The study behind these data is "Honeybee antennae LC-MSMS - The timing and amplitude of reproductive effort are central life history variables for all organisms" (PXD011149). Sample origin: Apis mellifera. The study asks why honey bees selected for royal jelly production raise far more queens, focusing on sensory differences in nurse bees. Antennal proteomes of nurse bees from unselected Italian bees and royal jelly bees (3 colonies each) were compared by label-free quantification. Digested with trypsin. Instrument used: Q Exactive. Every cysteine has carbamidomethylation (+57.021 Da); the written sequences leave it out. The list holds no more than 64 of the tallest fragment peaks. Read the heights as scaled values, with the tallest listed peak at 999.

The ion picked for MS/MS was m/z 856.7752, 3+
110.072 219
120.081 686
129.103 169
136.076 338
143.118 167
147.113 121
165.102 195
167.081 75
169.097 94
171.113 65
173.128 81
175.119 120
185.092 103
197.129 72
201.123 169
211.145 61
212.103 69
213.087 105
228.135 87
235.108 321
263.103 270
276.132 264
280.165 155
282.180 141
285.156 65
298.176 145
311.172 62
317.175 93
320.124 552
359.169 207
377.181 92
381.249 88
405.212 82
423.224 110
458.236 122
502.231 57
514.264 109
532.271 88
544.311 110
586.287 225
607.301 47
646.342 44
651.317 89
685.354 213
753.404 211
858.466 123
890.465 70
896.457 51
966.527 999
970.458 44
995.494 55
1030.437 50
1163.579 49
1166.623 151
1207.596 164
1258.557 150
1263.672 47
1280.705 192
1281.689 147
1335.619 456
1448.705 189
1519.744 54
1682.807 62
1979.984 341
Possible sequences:
- FQTVIPSIYAIGDCIHGPMLAHK (99%)
Elemental formula: C117H182N30O31S2 | Calculated monoisotopic mass: 2567.3029 Da | Precursor error: +0.3 ppm | Matched intensity: 40% | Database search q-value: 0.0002 | Species: Apis mellifera | Neutral mass: 2567.304 Da | Residues the ladder does not order: F1-Q2, V4-I5, P6-I8, G12-D13, C14-I15, G17-H22
Fragment annotation:
110.072: imm(H)
120.081: imm(F)
129.103: y(1)-H2O+
136.076: imm(Y)
147.113: y(1)+
276.132: b(2)+
280.165: internal IPS-H2O
298.176: internal IPS
359.169: b(3)-H2O+
377.181: b(3)+
405.212: internal YAIG
458.236: b(4)-H2O+
532.271: internal PSIYA
753.404: y(7)+
890.465: y(8)+
1163.579: y(10)+
1335.619: y(12)+
1448.705: y(13)+
1519.744: y(14)+
1682.807: y(15)+
1979.984: y(18)+